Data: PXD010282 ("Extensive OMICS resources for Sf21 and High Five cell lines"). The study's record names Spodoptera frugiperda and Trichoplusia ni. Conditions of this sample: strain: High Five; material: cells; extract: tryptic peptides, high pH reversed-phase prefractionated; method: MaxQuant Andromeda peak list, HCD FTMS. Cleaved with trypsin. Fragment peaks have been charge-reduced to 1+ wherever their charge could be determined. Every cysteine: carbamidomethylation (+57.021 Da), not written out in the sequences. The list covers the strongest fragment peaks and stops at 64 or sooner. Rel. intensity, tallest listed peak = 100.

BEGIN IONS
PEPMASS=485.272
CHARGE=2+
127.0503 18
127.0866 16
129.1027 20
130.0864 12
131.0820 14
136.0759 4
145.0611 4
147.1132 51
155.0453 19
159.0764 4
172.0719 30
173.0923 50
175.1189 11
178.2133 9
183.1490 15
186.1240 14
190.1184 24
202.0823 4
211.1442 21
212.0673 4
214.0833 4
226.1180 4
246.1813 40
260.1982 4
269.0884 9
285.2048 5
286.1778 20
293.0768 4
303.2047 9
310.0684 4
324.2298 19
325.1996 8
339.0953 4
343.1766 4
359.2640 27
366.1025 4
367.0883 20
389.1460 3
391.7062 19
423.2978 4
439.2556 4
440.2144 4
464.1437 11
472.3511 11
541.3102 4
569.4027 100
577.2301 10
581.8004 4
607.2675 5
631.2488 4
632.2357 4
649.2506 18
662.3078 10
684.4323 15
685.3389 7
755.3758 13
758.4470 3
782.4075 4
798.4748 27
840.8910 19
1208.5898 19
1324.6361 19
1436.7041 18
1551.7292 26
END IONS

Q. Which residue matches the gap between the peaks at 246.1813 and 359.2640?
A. Taking the difference yields 113.0827, in agreement with leucine or isoleucine (L/I), residue mass 113.0841.

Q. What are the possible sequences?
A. GNNDPIIVK (99%)

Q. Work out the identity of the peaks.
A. 147.1132 is y1; 246.1813 is y2; 359.2640 is y3; 472.3511 is y4; 569.4027 is y5; 285.2048 is y5(2+); 684.4323 is y6; 798.4748 is y7; 172.0719 is b2; 129.1027 is y1-18; 130.0864 is y1-17; 155.0453 is b2-17; 269.0884 is b3-17; 324.2298 is internal PII; 423.2978 is internal PIIV; 439.2556 is internal DPII; 440.2144 is internal NDPI

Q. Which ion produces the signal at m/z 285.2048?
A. That's y5(2+) at m/z 285.2048, in other words the last 5 residues (PIIVK), charge 2+.